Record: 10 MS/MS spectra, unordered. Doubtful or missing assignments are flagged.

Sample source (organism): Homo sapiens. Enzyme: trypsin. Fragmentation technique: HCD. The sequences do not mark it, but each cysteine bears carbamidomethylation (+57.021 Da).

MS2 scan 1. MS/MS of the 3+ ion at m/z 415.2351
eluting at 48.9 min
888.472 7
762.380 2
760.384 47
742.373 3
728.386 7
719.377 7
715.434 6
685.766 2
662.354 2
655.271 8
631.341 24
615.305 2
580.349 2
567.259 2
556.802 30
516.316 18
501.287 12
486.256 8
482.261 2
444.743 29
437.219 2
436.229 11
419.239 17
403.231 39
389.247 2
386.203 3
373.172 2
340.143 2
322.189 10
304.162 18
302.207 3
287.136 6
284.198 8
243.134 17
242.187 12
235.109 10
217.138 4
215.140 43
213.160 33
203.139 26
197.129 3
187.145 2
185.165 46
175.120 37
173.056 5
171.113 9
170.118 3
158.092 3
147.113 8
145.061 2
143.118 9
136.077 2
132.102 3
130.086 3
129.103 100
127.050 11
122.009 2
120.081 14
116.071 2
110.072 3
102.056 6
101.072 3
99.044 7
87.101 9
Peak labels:
- y1, 175.120
- y2, 304.162
- y3, 403.231
- y4, 516.316
- y5, 631.341
- y6, 760.384
- y7, 888.472
- y7^2, 444.743
- y8^2, 501.287
- b2, 243.134
- b6, 728.386
- y1-NH3, 158.092
- y2-NH3, 287.136
- y3-NH3, 386.203
- y6-H2O, 742.373
- y7-NH3^2, 436.229
- y9-H2O^2, 556.802
- a2, 215.140
- int. IV-CO, 185.165
- int. IV, 213.160
- int. LK, 242.187
- int. KED, 373.172
- int. LKED, 486.256
- imm(E), 102.056
Sequence: LELKEDIVER (secure, 99%)
Explained intensity: 59%

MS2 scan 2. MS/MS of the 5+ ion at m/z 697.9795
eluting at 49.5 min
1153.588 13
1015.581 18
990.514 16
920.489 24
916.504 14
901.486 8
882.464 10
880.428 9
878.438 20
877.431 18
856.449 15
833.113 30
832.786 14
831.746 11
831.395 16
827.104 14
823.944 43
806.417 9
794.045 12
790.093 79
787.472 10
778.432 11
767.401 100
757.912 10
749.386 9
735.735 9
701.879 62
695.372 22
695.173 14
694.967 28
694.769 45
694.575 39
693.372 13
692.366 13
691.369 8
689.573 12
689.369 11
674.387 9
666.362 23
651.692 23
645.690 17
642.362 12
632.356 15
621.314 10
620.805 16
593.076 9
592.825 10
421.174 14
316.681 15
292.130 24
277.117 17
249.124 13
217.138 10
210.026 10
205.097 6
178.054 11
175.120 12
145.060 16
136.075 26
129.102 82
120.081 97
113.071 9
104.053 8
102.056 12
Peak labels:
- y1, 175.120
- y5, 632.356
- y5^2, 316.681
- y11^2, 666.362
- y12^2, 701.879
- y13^2, 767.401
- y14^2, 823.944
- y19^3, 735.735
- y20^3, 778.432
- y21^3, 832.786
- b6, 692.366
- b7, 749.386
- b8, 877.431
- b9, 990.514
- b10, 1153.588
- b15^2, 856.449
- b16^2, 920.489
- b17^3, 651.692
- b18^3, 695.372
- y12-NH3^2, 693.372
- prec-NH3^5, 694.575
- imm(E), 102.056
- imm(M), 104.053
- imm(F), 120.081
- imm(Y), 136.075
- y21^3 iso1, 833.113
- b8 iso1, 878.438
Sequence: GMFRTVGQLYKESLTKLMATLRNTNPNFVR (probable, 90%)
Explained intensity: 53%

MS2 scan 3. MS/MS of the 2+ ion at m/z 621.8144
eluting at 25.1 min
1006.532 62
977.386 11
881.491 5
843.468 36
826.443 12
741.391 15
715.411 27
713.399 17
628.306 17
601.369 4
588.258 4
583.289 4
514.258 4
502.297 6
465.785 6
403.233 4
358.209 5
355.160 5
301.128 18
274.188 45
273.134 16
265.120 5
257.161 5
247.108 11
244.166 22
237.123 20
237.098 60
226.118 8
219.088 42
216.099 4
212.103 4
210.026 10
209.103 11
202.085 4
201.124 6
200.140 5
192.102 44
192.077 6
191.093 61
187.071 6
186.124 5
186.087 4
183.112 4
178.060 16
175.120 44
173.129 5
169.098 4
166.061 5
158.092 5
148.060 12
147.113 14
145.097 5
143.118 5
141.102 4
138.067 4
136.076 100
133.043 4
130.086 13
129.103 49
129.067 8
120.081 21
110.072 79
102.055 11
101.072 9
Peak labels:
- y1, 175.120
- y2, 274.188
- y3, 403.233
- y4, 502.297
- y5, 601.369
- y6, 715.411
- y6^2, 358.209
- y7, 843.468
- y8, 1006.532
- b2, 237.098
- y1-NH3, 158.092
- y2-NH3, 257.161
- y7-NH3, 826.443
- b2-H2O, 219.088
- a2, 209.103
- int. HY-CO, 273.134
- int. HY, 301.128
- imm(Q), 101.072
- imm(E), 102.055
- imm(H), 110.072
- imm(Y), 136.076
Sequence: [Acetyl]-GHYQNVVEVR (secure, 99%)
Explained intensity: 55%

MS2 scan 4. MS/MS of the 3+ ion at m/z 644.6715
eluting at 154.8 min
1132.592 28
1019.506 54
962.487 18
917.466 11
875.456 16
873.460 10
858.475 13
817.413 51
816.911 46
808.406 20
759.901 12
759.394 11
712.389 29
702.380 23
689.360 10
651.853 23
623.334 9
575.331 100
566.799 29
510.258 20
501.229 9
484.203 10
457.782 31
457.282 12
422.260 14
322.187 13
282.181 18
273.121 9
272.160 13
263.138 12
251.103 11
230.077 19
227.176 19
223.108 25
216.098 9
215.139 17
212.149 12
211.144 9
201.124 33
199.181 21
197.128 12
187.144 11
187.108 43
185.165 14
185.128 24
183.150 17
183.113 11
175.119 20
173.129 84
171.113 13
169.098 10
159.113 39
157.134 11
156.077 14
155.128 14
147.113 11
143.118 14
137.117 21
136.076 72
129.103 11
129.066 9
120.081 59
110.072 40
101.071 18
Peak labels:
- y1, 175.119
- y2, 322.187
- y5, 575.331
- y6, 712.389
- y7, 875.456
- y8, 962.487
- y9, 1019.506
- y9^2, 510.258
- y10, 1132.592
- y10^2, 566.799
- y12^2, 651.853
- y13^2, 702.380
- y14^2, 759.394
- y15^2, 816.911
- y16^2, 873.460
- b2, 187.108
- y15-NH3^2, 808.406
- b2-H2O, 169.098
- b3-H2O, 282.181
- a2, 159.113
- int. GL-CO, 143.118
- int. GL, 171.113
- int. SI-CO, 173.129
- int. SI-H2O, 183.113
- int. LL-CO, 199.181
- int. SI, 201.124
- int. NT, 216.098
- int. SY-CO, 223.108
- int. LL, 227.176
- int. N[Deamidated]N, 230.077
- int. SY, 251.103
- int. TGL, 272.160
- int. NTG, 273.121
- imm(H), 110.072
- imm(F), 120.081
- imm(Y), 136.076
- y14^2 iso1, 759.901
- y15^2 iso1, 817.413
Sequence: VSIN[Deamidated]NTGLLGSYHPGVFR (uncertain, 60%) or VSINN[Deamidated]TGLLGSYHPGVFR (uncertain, 40%)

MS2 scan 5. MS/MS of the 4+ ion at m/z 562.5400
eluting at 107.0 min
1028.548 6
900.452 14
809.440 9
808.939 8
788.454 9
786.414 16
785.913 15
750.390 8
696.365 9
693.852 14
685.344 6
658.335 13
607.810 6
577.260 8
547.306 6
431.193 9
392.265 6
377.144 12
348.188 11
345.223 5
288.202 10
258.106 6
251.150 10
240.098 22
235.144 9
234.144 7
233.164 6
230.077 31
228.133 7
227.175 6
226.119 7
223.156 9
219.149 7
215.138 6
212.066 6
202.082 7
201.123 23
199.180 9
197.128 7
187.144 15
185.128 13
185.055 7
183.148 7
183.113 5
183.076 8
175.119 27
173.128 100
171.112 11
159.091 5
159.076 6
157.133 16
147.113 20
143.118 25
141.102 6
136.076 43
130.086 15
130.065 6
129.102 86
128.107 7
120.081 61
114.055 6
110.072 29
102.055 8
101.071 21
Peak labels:
- y1, 147.113
- y2, 234.144
- y3, 348.188
- y6, 696.365
- y8, 900.452
- y9, 1028.548
- y11^2, 607.810
- y12^2, 658.335
- y13^2, 693.852
- y14^2, 750.390
- y15^2, 785.913
- b2, 201.123
- b5, 577.260
- y1-H2O, 129.102
- y1-NH3, 130.086
- y13-NH3^2, 685.344
- b2-H2O, 183.113
- a2, 173.128
- int. VA-CO, 143.118
- int. AL-CO, 157.133
- int. TG, 159.076
- int. VA, 171.112
- int. AL, 185.128
- int. NS, 202.082
- int. DN, 230.077
- int. DNF, 377.144
- imm(E), 102.055
- imm(F), 120.081
- imm(Y), 136.076
- y15^2 iso1, 786.414
Sequence: TVDNFVALATGEKGFGYKNSK as its M+1 isotope (favoured, 80%) or TVDN[Deamidated]FVALATGEKGFGYKNSK (outside chance, 10%)

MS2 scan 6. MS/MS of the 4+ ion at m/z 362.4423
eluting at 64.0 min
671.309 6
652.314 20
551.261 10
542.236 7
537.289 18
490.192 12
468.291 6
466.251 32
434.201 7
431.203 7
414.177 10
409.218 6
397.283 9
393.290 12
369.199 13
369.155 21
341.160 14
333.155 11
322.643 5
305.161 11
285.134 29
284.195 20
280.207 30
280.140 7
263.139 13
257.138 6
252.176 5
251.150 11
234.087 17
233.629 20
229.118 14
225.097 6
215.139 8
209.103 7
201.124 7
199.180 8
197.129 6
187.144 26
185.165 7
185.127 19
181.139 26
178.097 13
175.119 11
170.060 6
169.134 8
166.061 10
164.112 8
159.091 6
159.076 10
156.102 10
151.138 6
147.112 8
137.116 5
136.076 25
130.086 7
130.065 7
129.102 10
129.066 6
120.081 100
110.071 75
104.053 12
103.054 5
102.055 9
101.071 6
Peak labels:
- y1, 175.119
- y3, 369.199
- y4, 466.251
- y4^2, 233.629
- y5, 537.289
- y6, 652.314
- imm(H), 110.071
- imm(Y), 136.076
Sequence: [Acetyl]-YYVTIIDAPGHR (probable, 90%)
Explained intensity: 24%

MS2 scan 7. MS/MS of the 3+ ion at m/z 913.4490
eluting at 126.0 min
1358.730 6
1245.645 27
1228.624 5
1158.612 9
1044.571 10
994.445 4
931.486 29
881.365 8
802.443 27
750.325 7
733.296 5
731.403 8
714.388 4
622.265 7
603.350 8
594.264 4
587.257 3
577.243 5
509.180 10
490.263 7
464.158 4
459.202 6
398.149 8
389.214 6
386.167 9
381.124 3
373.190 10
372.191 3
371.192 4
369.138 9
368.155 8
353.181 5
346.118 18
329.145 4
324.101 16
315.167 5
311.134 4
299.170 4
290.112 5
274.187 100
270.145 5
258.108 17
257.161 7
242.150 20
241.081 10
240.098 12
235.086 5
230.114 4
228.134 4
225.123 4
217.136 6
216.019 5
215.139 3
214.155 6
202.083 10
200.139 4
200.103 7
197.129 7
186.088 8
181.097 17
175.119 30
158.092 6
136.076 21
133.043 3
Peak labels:
- y1, 175.119
- y2, 274.187
- y3, 389.214
- y4, 490.263
- y5, 603.350
- y6, 731.403
- y7, 802.443
- y8, 931.486
- y9, 1044.571
- y10, 1158.612
- y11, 1245.645
- y12, 1358.730
- b2, 324.101
- b3, 381.124
- b4, 509.180
- b5, 622.265
- b6, 750.325
- b7, 881.365
- b8, 994.445
- y1-NH3, 158.092
- y2-NH3, 257.161
- y3-NH3, 372.191
- y11-NH3, 1228.624
- b6-NH3, 733.296
- int. GQ, 186.088
- int. IT-H2O, 197.129
- int. AQ, 200.103
- int. NL-CO, 200.139
- int. SN, 202.083
- int. QL-CO, 214.155
- int. IT, 215.139
- int. NL, 228.134
- int. QE-CO, 230.114
- int. QE-H2O, 240.098
- int. QL, 242.150
- int. QE, 258.108
- int. GQL, 299.170
- int. EAQ-H2O, 311.134
- int. ISN, 315.167
- int. EAQ, 329.145
- int. CGQ, 346.118
- int. IQE-H2O, 353.181
- int. QEQ-H2O, 368.155
- int. IQE, 371.192
- int. LQM, 373.190
- int. QEQ, 386.167
- int. CGQL, 459.202
- imm(C(cam)), 133.043
- imm(Y), 136.076
Sequence: YCGQLQMIQEQISNLEAQITDVR as its M+1 isotope (probable, 90%)
Explained intensity: 85%

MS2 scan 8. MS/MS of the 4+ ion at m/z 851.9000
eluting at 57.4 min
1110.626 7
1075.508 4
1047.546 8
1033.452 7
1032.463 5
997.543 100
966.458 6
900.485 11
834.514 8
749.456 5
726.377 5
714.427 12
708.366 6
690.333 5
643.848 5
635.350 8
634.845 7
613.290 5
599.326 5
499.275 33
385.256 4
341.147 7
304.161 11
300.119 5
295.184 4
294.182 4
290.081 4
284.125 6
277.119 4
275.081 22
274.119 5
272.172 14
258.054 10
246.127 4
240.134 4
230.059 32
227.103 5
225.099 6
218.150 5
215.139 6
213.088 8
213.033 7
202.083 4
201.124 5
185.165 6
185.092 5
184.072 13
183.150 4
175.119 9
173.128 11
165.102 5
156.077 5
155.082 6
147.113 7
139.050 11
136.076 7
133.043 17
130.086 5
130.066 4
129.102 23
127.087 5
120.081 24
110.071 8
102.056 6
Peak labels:
- y1, 175.119
- y2, 272.172
- y3, 385.256
- y6, 714.427
- y8, 900.485
- y9, 997.543
- y9^2, 499.275
- y10, 1110.626
- b2, 275.081
- b2-NH3, 258.054
- a1, 133.043
- int. GP-CO, 127.087
- int. GP, 155.082
- int. SN-H2O, 184.072
- int. PD-CO, 185.092
- int. SN, 202.083
- int. PD, 213.088
- int. CL-CO, 246.127
- int. CL, 274.119
- int. FE, 277.119
- int. PGE, 284.125
- int. PDS, 300.119
- int. PGESNK, 613.290
- imm(E), 102.056
- imm(F), 120.081
Sequence: CNPDSNSANCLEEKGPMFELLPGESNKIPR as its M+1 isotope (probable, 85%)
Explained intensity: 55%

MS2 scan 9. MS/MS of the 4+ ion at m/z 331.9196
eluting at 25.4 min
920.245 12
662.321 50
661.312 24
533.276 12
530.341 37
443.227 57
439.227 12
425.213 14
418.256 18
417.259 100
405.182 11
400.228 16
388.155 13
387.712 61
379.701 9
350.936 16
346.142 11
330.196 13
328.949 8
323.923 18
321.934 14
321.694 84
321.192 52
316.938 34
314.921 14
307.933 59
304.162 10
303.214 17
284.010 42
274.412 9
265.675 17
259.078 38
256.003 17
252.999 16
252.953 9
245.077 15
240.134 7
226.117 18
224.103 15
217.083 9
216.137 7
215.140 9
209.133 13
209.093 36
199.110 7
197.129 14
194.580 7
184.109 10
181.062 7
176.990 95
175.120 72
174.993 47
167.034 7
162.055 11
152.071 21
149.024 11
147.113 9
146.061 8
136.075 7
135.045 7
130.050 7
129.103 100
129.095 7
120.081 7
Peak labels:
- y1, 175.120
- y2, 303.214
- y3, 417.259
- y3^2, 209.133
- y4, 530.341
- y4^2, 265.675
- y5^2, 330.196
- y6^2, 387.712
- y3-NH3, 400.228
- y5-H2O^2, 321.192
- y7-H2O^2, 443.227
- b3-NH3, 405.182
- imm(Y), 136.075
Sequence: [Carbamyl]-SKYEDEINKR (secure, 99%)
Explained intensity: 31%

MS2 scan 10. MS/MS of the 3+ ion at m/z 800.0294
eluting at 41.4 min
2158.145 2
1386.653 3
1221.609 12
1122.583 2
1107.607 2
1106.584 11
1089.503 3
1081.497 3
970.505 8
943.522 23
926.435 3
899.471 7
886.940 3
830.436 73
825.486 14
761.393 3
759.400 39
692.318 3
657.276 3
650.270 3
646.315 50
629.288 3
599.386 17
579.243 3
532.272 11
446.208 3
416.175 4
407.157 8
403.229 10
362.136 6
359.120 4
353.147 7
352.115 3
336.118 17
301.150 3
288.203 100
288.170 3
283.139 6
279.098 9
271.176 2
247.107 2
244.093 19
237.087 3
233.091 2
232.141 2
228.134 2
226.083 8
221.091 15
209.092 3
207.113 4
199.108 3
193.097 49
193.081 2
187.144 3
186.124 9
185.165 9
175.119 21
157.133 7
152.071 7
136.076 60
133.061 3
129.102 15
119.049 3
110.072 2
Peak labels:
- y1, 175.119
- y2, 288.203
- y3, 403.229
- y4, 532.272
- y5, 646.315
- y6, 759.400
- y7, 830.436
- y8, 943.522
- y9, 1106.584
- y10, 1221.609
- y18^2, 1081.497
- y2-NH3, 271.176
- y5-NH3, 629.288
- int. GK, 186.124
- int. LN, 228.134
- int. DQ, 244.093
- int. YD, 279.098
- int. DGK, 301.150
- int. YDG, 336.118
- int. NED, 359.120
- int. DQY, 407.157
- int. DGKD, 416.175
- imm(H), 110.072
- imm(Y), 136.076
Sequence: [Acetyl]-GHDQYAYDGKDYIALNEDLR (probable, 90%)
Explained intensity: 67%